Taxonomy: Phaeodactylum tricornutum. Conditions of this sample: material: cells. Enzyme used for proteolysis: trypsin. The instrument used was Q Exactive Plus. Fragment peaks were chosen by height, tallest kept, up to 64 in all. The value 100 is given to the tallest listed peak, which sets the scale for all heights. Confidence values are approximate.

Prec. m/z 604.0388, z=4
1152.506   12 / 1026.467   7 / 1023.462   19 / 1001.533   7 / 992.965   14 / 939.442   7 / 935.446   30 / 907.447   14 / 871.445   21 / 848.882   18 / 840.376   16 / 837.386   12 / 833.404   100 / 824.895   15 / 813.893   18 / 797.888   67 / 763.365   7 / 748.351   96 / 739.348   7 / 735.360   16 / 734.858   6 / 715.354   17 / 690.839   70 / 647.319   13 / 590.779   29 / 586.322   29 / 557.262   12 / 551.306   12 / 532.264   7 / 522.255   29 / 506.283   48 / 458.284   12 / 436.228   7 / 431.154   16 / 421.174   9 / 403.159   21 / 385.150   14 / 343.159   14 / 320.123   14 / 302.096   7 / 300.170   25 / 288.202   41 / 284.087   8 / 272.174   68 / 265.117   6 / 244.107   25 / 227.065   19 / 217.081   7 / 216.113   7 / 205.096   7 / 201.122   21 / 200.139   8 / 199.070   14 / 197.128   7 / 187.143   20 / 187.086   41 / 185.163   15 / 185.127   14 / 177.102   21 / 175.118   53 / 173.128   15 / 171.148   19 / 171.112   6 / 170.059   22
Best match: LWEDGFAVDSLHGDRPQWER
Conf.: 0.99
Mods: none
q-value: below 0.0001
Protein match: Helicase C-terminal domain-containing protein (PTTT1_LOCUS30320, A0A8J9SZ15)
Residues: 22-41
Species: Phaeodactylum tricornutum
Identified fragments:
internal AV	171.11
internal SL-CO	173.13
y1	175.12
internal GF-CO	177.10
internal SL	201.12
internal GF	205.10
a2	272.17
internal EDG-H2O	284.09
b2	300.17
internal EDG	302.10
internal DGF	320.12
internal WED	431.15
y6^2	436.23
y8^2	522.26
y13^3	532.26
y9^2	590.78
y10^2	647.32
y11^2	690.84
y5	715.35
y12-H2O^2	739.35
y12^2	748.35
y13^2	797.89
y14-NH3^2	824.90
y14^2	833.40
y6	871.45
y16^2	935.45
y17^2	992.97
y8-NH3	1026.47